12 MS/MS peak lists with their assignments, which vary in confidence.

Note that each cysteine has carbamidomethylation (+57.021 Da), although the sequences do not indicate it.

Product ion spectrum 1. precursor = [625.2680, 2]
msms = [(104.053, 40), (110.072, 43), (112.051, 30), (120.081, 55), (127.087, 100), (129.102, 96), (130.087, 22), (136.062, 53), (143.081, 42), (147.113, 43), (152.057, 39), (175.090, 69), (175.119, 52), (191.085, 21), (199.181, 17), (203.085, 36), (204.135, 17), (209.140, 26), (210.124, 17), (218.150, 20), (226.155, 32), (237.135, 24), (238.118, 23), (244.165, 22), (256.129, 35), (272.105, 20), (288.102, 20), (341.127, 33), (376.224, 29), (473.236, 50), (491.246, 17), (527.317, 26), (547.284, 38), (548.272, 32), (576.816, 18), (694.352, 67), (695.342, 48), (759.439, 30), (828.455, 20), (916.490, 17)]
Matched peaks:
| m/z | ion |
|---|---|
| 129.102 | y1-H2O |
| 175.090 | a2 |
| 694.352 | y7 |
| 120.081 | immonium F |
| 473.236 | y5-NH3 |
| 147.113 | y1 |
| 104.053 | immonium M |
| 547.284 | y6 |
| 203.085 | b2 |
| 130.087 | y1-NH3 |
| 218.150 | y2 |
| 272.105 | b3-H3PO4 |
Best hit: AMS[+79.9663]SVFGNGTAK (confidence 65%); AMSS[+79.9663]VFGNGTAK (confidence 35%)
The fragments leave the site open.
Source protein: Chromatin modification-related protein (NCU03461, Q7RWJ4)

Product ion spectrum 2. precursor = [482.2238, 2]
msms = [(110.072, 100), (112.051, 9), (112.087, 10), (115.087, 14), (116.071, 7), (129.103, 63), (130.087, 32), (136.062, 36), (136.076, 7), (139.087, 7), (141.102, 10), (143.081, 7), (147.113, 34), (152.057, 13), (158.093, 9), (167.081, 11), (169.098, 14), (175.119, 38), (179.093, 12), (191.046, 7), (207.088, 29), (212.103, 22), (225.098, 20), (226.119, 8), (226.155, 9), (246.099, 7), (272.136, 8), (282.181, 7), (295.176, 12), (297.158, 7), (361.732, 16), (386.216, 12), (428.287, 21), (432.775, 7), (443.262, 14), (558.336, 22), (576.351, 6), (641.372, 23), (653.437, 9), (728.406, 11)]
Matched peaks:
| m/z | ion |
|---|---|
| 110.072 | immonium H |
| 175.119 | y1 |
| 207.088 | b2-H2O |
| 641.372 | y6-H3PO4 |
| 558.336 | y5 |
| 225.098 | b2 |
| 728.406 | y7-H3PO4 |
| 112.087 | immonium R-NH3 |
| 158.093 | y1-NH3 |
| 272.136 | y2-NH3 |
Best hit: HST[+79.9663]GLVNR (confidence 95%)
Source protein: PUM-HD domain-containing protein (NCU16560, V5IR29)

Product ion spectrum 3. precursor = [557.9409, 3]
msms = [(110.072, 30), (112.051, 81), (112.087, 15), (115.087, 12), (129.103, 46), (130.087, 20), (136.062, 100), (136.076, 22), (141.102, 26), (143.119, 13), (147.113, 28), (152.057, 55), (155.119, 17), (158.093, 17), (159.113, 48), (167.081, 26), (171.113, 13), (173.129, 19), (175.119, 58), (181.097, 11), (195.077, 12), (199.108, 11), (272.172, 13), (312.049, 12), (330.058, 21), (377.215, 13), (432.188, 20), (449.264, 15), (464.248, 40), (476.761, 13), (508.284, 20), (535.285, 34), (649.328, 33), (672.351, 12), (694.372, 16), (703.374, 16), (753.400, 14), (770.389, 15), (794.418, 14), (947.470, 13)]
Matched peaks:
| m/z | ion |
|---|---|
| 175.119 | y1 |
| 464.248 | y4 |
| 535.285 | y5 |
| 649.328 | y6 |
| 158.093 | y1-NH3 |
| 703.374 | y13^2 |
| 694.372 | y13-H2O^2 |
| 112.087 | immonium R-NH3 |
| 377.215 | y3 |
Best hit: S[+79.9663]VTTRPTSLNASTTR (confidence 30%); SVTTRPTS[+79.9663]LNASTTR (confidence 30%); SVTTRPT[+79.9663]SLNASTTR (confidence 15%); SVT[+79.9663]TRPTSLNASTTR (confidence 10%)
The fragments leave the site open.
Source protein: Dynactin, 150 kDa isoform (ro-3, Q01397)

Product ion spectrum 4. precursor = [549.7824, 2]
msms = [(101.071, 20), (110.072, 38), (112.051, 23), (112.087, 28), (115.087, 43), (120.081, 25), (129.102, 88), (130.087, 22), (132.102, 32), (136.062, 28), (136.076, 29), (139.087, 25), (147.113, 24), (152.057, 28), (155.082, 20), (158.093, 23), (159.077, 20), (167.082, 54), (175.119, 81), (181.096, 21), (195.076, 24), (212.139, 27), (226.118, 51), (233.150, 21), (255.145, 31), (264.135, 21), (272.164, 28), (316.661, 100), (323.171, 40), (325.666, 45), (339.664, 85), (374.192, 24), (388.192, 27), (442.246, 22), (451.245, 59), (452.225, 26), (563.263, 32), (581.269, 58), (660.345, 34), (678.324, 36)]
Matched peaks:
| m/z | ion |
|---|---|
| 175.119 | y1 |
| 226.118 | b2 |
| 112.087 | immonium R-NH3 |
| 158.093 | y1-NH3 |
| 101.071 | a1 |
Best hit: QPSAPTPTSGR (confidence 45%)

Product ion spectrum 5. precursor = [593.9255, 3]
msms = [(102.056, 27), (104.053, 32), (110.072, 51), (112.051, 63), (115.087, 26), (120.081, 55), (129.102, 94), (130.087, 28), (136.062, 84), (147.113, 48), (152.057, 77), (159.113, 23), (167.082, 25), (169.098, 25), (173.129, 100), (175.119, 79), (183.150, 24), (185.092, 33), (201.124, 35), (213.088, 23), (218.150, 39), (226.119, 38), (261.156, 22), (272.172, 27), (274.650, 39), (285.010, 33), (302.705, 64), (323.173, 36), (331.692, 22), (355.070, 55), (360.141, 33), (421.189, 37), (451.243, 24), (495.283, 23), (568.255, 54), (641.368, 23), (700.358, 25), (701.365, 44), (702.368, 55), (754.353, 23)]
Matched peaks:
| m/z | ion |
|---|---|
| 129.102 | y1-H2O |
| 120.081 | immonium F |
| 568.255 | y4 |
| 147.113 | y1 |
| 421.189 | y3 |
| 130.087 | y1-NH3 |
| 754.353 | y6 |
| 261.156 | y2 |
Best hit: ATS[+79.9663]PTVGSSSASVFCNK (confidence 25%); ATSPTVGSSS[+79.9663]ASVFCNK (confidence 20%); ATSPTVGSS[+79.9663]SASVFCNK (confidence 15%); ATSPTVGS[+79.9663]SSASVFCNK (confidence 15%)
The fragments leave the site open.

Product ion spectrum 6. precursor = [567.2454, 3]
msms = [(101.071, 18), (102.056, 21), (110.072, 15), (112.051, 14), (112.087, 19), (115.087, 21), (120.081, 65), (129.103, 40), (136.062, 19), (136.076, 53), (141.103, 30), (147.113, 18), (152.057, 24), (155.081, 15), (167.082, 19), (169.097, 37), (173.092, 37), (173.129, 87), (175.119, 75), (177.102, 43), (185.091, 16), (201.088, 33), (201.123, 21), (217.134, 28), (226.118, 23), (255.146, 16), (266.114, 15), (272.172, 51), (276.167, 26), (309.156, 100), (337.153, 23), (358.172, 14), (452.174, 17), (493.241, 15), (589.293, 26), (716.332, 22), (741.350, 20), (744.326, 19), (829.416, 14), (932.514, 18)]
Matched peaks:
| m/z | ion |
|---|---|
| 175.119 | y1 |
| 120.081 | immonium F |
| 173.092 | a2 |
| 201.088 | b2 |
| 276.167 | y2 |
| 589.293 | y5 |
| 102.056 | immonium E |
| 112.087 | immonium R-NH3 |
Best hit: AEETPAPFTS[+79.9663]PSETR (confidence 50%); AEET[+79.9663]PAPFTSPSETR (confidence 20%); AEETPAPFT[+79.9663]SPSETR (confidence 15%)
The fragments leave the site open.
Source protein: MSP domain-containing protein (NCU08956, Q1K6L0)

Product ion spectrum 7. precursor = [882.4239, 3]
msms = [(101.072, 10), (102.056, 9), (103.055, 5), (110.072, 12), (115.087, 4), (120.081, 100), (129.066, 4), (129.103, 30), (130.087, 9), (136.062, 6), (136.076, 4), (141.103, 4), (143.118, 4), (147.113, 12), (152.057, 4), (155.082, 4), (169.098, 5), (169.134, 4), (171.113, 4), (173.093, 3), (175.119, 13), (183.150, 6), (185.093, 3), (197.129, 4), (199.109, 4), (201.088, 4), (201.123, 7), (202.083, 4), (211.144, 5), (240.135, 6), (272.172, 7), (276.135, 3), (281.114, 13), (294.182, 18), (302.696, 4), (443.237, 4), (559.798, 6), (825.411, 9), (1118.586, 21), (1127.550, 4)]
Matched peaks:
| m/z | ion |
|---|---|
| 120.081 | immonium F |
| 129.103 | y1-H2O |
| 1118.586 | y9 |
| 294.182 | y2 |
| 147.113 | y1 |
| 101.072 | immonium Q |
| 130.087 | y1-NH3 |
| 102.056 | immonium E |
| 183.150 | int. IP-CO |
| 559.798 | y9^2 |
| 211.144 | int. IP |
| 197.129 | int. PV |
| 1127.550 | b20-H3PO4^2 |
| 169.134 | int. PV-CO |
| 202.083 | int. SN |
| 276.135 | int. FQ |
| 185.093 | int. PS |
Best hit: SST[+79.9663]PSRIESNFQIPVLRDEDFK (confidence 15%); S[+79.9663]STPSRIESNFQIPVLRDEDFK (confidence 15%); SS[+79.9663]TPSRIESNFQIPVLRDEDFK (confidence 10%); SSTPS[+79.9663]RIESNFQIPVLRDEDFK (confidence 10%)
The fragments leave the site open.

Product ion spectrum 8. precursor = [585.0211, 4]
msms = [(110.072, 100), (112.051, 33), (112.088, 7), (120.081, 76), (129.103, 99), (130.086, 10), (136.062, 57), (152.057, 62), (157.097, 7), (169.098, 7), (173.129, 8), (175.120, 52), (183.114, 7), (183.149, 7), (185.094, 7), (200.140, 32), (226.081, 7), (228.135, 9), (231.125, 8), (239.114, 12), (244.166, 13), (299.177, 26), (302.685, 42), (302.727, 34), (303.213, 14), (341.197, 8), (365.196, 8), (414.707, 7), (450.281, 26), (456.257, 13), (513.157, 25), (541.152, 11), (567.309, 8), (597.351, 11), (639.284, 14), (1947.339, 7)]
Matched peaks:
| m/z | ion |
|---|---|
| 110.072 | immonium H |
| 120.081 | immonium F |
| 175.120 | y1 |
| 200.140 | a2 |
| 299.177 | y4^2 |
| 450.281 | y3 |
| 639.284 | y10-H3PO4^2 |
| 303.213 | y2 |
| 239.114 | int. HT |
| 597.351 | y4 |
| 228.135 | b2 |
| 365.196 | b3 |
| 112.088 | immonium R-NH3 |
| 169.098 | int. PA |
Best hit: NLHTTPAVKHES[+79.9663]DDDFFKR (confidence 80%); NLHTT[+79.9663]PAVKHESDDDFFKR (confidence 10%)
The fragments leave the site open.
Source protein: Sister chromatid separation protein (NCU09319, V5IPR1)

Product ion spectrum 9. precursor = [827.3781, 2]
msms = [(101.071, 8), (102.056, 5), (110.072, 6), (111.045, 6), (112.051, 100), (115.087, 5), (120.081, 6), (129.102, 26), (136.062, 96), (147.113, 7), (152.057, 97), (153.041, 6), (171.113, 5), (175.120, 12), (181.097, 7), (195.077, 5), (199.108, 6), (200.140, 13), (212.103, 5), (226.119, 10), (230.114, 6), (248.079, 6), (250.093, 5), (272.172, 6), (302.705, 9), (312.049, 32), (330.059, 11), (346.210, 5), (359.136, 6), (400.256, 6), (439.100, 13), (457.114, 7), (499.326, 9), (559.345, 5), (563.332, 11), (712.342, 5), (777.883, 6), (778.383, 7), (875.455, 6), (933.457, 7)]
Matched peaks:
| m/z | ion |
|---|---|
| 129.102 | y1-H2O |
| 101.071 | immonium Q |
| 147.113 | y1 |
| 778.383 | p-H3PO4^2 |
| 875.455 | y10 |
| 115.087 | a2 |
| 346.210 | y3 |
| 102.056 | immonium E |
Best hit: AAPTS[+79.9663]AEAAASASAAAQK (confidence 30%); AAPT[+79.9663]SAEAAASASAAAQK (confidence 15%); AAPTSAEAAAS[+79.9663]ASAAAQK (confidence 5%); AAPTSAEAAASAS[+79.9663]AAAQK (confidence 5%)
The fragments leave the site open.

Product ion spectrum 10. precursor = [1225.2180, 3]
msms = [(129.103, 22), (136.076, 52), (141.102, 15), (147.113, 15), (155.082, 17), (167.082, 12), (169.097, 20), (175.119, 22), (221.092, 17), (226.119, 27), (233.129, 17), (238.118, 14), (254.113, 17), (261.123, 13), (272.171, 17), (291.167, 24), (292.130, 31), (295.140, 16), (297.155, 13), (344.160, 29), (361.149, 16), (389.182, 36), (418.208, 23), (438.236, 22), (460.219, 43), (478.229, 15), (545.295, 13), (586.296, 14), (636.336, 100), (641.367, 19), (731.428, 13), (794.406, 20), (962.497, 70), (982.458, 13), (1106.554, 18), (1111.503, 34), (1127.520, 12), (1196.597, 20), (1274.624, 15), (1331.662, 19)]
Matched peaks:
| m/z | ion |
|---|---|
| 636.336 | y6 |
| 962.497 | y10 |
| 136.076 | immonium Y |
| 460.219 | b5-H2O |
| 389.182 | b4-H2O |
| 292.130 | int. YGA |
| 226.119 | int. AGP |
| 291.167 | y3 |
| 438.236 | y4 |
| 129.103 | y1-H2O |
| 169.097 | b2-H2O |
| 794.406 | y8 |
| 1331.662 | y15 |
| 1106.554 | y12 |
| 233.129 | int. YP-CO |
| 155.082 | int. PG |
| 221.092 | int. YG |
| 147.113 | y1 |
| 478.229 | b5 |
| 297.155 | int. AGPA |
| 261.123 | int. YP |
Best hit: SVYGAYPGPPSPAS[+79.9663]PMPSSPYTAGPAGSPAGTPTFGSK (confidence 30%); SVYGAYPGPPS[+79.9663]PASPMPSSPYTAGPAGSPAGTPTFGSK (confidence 20%); SVYGAYPGPPSPASPMPSS[+79.9663]PYTAGPAGSPAGTPTFGSK (confidence 20%); S[+79.9663]VYGAYPGPPSPASPMPSSPYTAGPAGSPAGTPTFGSK (confidence 5%)
The fragments leave the site open.

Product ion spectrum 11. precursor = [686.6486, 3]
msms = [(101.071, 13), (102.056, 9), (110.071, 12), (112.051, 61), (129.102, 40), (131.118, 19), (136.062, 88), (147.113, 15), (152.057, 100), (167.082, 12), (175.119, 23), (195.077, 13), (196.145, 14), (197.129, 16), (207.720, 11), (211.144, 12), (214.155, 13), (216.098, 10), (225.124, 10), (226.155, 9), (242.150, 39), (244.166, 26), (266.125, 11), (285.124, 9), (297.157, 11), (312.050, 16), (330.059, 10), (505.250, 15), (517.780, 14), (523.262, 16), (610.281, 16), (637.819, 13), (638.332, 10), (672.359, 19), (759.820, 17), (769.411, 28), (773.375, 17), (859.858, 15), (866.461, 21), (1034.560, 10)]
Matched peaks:
| m/z | ion |
|---|---|
| 175.119 | y1 |
| 759.820 | y14-NH3^2 |
| 773.375 | y7 |
| 523.262 | b5 |
| 505.250 | b5-H2O |
| 101.071 | immonium Q |
| 110.071 | immonium H |
| 266.125 | b2 |
Best hit: HQASVPAQT[+79.9663]PTSPGQAMNR (confidence 40%); HQASVPAQTPTS[+79.9663]PGQAMNR (confidence 15%)
The fragments leave the site open.

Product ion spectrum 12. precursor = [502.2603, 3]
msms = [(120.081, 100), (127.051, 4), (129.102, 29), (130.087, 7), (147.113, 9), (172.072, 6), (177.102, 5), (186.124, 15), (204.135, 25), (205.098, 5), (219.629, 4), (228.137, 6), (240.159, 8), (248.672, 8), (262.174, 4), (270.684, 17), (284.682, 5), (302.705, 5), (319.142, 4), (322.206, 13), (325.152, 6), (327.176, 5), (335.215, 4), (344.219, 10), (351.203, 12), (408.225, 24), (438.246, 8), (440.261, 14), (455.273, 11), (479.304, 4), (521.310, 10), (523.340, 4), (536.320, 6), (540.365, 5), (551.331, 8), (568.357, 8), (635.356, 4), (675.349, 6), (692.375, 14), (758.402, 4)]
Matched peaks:
| m/z | ion |
|---|---|
| 120.081 | immonium F |
| 129.102 | y1-H2O |
| 204.135 | y2 |
| 408.225 | y4 |
| 186.124 | y2-H2O |
| 692.375 | y7 |
| 351.203 | y3 |
| 455.273 | b4-H3PO4 |
| 521.310 | y5 |
| 147.113 | y1 |
| 568.357 | b5-H3PO4 |
| 130.087 | y1-NH3 |
| 675.349 | y7-NH3 |
| 228.137 | int. NL |
| 172.072 | int. GN |
| 177.102 | int. FG-CO |
| 205.098 | int. FG |
| 284.682 | b5-H3PO4^2 |
| 319.142 | int. FGN |
| 635.356 | y6 |
Best hit: KRTS[+79.9663]IFGNLGFGK (confidence 75%); KRT[+79.9663]SIFGNLGFGK (confidence 25%)
The fragments leave the site open.
Source protein: PH domain-containing protein (NCU00935, Q7SFB2)

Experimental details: Organism: Neurospora crassa. The digestion used trypsin. Acquisition instrument: Q Exactive.